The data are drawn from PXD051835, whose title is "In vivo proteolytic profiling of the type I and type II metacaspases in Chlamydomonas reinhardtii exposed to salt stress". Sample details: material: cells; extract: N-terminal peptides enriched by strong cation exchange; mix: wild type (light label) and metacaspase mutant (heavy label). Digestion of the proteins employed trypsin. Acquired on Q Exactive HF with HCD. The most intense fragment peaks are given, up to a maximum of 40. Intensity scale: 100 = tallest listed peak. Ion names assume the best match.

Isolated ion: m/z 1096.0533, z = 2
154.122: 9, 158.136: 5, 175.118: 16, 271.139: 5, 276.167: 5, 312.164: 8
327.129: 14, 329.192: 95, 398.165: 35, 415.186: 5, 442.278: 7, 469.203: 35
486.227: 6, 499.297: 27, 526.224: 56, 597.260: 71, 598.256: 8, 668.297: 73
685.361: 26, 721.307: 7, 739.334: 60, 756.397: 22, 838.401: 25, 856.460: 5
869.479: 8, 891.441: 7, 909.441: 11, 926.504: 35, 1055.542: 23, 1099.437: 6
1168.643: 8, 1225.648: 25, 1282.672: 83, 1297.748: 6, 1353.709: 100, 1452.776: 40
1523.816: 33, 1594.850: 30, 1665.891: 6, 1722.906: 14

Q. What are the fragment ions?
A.
- 175.118: y1
- 329.192: y3
- 442.278: y4
- 499.297: y5
- 685.361: y7
- 756.397: y8
- 869.479: y9
- 926.504: y10
- 1055.542: y11
- 1225.648: y13
- 1282.672: y14
- 1353.709: y15
- 1452.776: y16
- 1523.816: y17
- 1594.850: y18
- 1665.891: y19
- 1722.906: y20
- 327.129: b4
- 398.165: b5
- 469.203: b6
- 526.224: b7
- 597.260: b8
- 668.297: b9
- 739.334: b10
- 838.401: b11
- 909.441: b12
- 312.164: y3-NH3
- 271.139: internal AAGA

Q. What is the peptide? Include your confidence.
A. [-17.0265]-QASGAAGAAAVAGGLEGLAGEGLPGR
P(correct): 0.99
Alternatives: nothing close

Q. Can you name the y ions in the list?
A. y1, y3, y4, y5, y7, y8, y9, y10, y11, y13, y14, y15, y16, y17, y18, y19 and y20.